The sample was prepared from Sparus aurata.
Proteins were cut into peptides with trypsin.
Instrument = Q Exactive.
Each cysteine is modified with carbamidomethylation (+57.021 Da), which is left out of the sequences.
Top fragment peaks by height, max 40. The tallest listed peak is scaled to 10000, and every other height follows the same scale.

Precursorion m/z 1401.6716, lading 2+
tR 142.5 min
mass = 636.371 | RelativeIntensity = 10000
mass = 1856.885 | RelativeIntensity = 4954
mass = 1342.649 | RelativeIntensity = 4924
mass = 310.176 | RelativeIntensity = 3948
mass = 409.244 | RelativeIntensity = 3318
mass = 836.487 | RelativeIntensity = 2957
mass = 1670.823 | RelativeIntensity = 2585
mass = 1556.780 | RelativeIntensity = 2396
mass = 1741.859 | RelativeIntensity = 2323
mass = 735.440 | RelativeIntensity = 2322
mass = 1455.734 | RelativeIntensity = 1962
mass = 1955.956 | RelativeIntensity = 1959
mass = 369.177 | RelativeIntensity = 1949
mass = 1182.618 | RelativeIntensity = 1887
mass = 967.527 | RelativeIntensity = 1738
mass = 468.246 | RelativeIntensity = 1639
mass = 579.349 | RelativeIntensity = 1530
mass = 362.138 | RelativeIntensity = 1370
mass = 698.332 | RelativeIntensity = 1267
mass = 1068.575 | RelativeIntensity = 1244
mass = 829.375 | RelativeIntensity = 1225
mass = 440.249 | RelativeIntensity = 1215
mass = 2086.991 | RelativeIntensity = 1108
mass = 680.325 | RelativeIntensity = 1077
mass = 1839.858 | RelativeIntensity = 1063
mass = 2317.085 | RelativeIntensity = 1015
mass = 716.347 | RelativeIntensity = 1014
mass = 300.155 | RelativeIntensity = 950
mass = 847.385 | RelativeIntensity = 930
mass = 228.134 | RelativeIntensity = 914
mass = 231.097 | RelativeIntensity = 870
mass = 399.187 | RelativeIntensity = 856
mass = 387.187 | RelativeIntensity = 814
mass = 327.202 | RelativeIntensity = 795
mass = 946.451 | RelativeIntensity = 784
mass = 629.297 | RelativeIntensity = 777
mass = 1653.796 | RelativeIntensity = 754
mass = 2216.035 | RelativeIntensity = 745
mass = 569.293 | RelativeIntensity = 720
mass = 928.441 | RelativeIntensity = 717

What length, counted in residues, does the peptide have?
26 amino acid residues.

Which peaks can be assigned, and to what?
y2+ +YK (310.176); y3+ +V (409.244); y5+ +GI (579.349); y6+ +G (636.371); y7+ +V (735.440); y8+ +T (836.487); y9+ +M (967.527); y10+ +T (1068.575); y11+ +N (1182.618); y12+ +C (1342.649); y13+ +I (1455.734); y14+ +T (1556.780); y15+ +N (1670.823); y16+ +A (1741.859); y17+ +D (1856.885); y18+ +V (1955.956); y19+ +M (2086.991); y20+ +E (2216.035); y21+ +T (2317.085); b3+ +GIE (300.155); b4+ +S (387.187); b7+ +VTE (716.347); b8+ +M (847.385); b9+ +V (946.451); y15-NH3+ (1653.796); y17-NH3+ (1839.858); b4-H2O+ (369.177); b5-H2O+ (468.246); b6-H2O+ (569.293); b7-H2O+ (698.332); b8-H2O+ (829.375); b9-H2O+ (928.441); internal GGI (228.134); internal TE (231.097); internal VGGI (327.202); internal TEM (362.138)

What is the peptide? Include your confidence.
GIESVTEMVDANTICNTMTVGGIVYK, probability 0.99